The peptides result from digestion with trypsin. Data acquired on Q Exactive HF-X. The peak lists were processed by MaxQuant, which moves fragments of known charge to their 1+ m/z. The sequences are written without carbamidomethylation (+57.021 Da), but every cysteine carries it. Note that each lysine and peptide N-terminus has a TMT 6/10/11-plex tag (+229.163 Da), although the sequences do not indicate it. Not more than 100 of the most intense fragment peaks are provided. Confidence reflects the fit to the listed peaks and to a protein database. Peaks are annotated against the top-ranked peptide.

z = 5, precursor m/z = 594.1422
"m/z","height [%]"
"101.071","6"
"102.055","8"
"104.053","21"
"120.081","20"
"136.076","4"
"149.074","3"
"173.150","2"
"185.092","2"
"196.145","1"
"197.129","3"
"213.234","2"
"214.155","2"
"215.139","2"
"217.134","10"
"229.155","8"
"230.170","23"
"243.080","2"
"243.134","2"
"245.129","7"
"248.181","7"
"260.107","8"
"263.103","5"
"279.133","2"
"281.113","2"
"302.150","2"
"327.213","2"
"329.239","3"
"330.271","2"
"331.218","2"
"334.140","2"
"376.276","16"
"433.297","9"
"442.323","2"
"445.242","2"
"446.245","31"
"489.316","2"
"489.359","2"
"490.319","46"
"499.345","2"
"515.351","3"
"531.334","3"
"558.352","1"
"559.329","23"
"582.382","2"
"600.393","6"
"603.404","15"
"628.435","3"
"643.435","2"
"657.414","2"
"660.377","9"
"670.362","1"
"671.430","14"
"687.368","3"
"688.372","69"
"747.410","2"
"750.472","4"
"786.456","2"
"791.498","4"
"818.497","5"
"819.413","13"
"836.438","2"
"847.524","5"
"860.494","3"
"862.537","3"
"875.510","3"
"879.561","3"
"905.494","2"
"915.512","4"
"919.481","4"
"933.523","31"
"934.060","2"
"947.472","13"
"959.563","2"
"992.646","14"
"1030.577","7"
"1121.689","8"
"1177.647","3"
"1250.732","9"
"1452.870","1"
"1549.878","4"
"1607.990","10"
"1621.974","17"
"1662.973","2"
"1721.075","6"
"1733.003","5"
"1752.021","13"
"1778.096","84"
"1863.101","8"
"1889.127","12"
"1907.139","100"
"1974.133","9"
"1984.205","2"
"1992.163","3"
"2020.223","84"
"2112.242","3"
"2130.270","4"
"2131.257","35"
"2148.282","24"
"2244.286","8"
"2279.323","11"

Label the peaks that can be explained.
1907.14	y12
2020.22	y13
1778.10	y11
688.37	b4
2131.26	y14-NH3
446.25	b2
2148.28	y14
559.33	b3
230.17	tag ion
104.05	M immonium
376.28	y1
992.65	y6
947.47	b6
819.41	b5
1889.13	y12-H2O
2279.32	y15
1607.99	y9
660.38	a4
1250.73	y8
102.06	E immonium
260.11	int. MQ
1121.69	y7
600.39	int. LKE
1721.08	y10
101.07	Q immonium
2130.27	y14-H2O
136.08	Y immonium
791.50	y4-NH3
919.48	a6
628.44	y3-NH3
515.35	y2-NH3
862.54	y5-NH3
879.56	y5
531.33	a3
243.13	int. LE
215.14	int. LE-CO
331.22	b1
657.41	int. EGLK
582.38	int. LKE-H2O
670.36	b4-H2O

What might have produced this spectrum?
TDLEMQIEGLKEELAYLRK
Certainty: 99%

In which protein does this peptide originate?
Keratin, type I cytoskeletal 16 (KRT16, P08779), residues 235 to 253.

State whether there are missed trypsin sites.
2, on the C-terminal side of K11 and R18.